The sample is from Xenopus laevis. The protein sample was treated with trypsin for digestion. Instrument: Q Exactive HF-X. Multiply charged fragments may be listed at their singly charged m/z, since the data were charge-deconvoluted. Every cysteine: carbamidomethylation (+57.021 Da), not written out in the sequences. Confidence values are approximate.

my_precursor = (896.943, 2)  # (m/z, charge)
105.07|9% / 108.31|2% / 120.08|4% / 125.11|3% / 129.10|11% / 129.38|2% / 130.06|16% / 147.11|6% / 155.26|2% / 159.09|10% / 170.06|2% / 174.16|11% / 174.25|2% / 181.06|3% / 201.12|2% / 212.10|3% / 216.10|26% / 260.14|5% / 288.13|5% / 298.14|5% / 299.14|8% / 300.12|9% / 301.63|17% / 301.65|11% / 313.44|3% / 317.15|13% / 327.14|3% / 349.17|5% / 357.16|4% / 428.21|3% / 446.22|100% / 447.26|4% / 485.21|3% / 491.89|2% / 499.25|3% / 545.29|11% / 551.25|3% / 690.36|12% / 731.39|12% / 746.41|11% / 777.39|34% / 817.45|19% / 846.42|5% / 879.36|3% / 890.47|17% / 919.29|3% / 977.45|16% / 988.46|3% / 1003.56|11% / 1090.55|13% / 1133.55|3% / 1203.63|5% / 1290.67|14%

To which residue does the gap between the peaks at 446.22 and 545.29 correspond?
Peak-to-peak difference 99.07; matches valine (V), residue mass 99.07.

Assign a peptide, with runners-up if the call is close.
1. SQTWSLIMDSVVPSDK, 0.99

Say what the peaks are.
446.22 y4+ | 216.10 b2+ | 977.45 y9+ | 1290.67 y12+ | 317.15 b3+ | 1090.55 y10+ | 731.39 y7+ | 545.29 y5+ | 129.10 y1-H2O+ | 159.09 imm. W | 300.12 b3-NH3+ | 299.14 b3-H2O+ | 147.11 y1+ | 846.42 y8+ | 1203.63 y11+ | 260.14 TW-CO internal | 288.13 TW internal | 349.17 y3+ | 428.21 y4-H2O+ | 485.21 b4-H2O+ | 201.12 SL internal

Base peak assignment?
It is y4+ at m/z 446.22: the last 4 residues (PSDK), charge 1+.

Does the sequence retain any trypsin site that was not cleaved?
Missed sites: 0.

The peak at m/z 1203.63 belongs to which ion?
The ion y11+ accounts for m/z 1203.63: the last 11 residues (LIMDSVVPSDK), charge 1+.

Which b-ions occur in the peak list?
b2 and b3.